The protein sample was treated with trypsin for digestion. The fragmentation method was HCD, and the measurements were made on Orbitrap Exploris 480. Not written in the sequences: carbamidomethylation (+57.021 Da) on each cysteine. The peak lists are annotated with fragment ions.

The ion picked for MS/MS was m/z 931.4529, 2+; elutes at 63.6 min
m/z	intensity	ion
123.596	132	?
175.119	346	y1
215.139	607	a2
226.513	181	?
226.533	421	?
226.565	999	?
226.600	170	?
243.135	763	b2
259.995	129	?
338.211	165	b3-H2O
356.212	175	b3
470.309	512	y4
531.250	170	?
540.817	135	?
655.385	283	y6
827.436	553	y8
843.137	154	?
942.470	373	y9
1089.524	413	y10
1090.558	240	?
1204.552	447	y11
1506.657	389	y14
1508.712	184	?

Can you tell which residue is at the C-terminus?
R = arginine.

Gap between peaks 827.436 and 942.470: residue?
The peaks are 115.034 apart, matching aspartate (D) with residue mass 115.027.

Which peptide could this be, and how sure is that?
ELLSSQDFDGDNAPVVR - 99%

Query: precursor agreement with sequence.
By calculation the m/z is 931.4500, which means an error of +3.2 ppm.

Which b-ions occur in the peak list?
b2 and b3.